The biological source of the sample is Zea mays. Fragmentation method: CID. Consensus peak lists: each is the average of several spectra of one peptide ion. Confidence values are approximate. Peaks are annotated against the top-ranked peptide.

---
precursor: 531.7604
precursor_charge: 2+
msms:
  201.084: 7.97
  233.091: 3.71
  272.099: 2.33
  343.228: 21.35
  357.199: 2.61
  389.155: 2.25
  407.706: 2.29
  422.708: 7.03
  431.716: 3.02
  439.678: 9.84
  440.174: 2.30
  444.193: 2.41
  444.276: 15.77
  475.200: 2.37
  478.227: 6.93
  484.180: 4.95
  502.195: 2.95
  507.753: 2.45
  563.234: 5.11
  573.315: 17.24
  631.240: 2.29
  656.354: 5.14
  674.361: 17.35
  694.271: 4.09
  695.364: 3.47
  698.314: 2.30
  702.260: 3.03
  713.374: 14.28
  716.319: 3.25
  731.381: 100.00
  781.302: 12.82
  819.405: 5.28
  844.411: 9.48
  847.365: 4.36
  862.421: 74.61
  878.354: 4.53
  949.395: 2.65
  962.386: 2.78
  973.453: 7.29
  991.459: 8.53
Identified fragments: 201.084 [b_2]; 343.228 [y_3]; 389.155 [int(GTET)]; 422.708 [y_8-18(2+)]; 431.716 [y_8(2+)]; 444.276 [y_4]; 573.315 [y_5]; 656.354 [y_6-18]; 674.361 [y_6]; 702.260 [b_7-18]; 713.374 [y_7-18]; 731.381 [y_7]; 844.411 [y_8-18]; 862.421 [y_8]; 973.453 [y_9-18]; 991.459 [y_9]
Top hit: AEMGTETPVK (prob. 0.99)
Molecular formula: C44H75N11O17S | Cleavages seen: 7 of 9 | Stretches of unproven order: P8-K10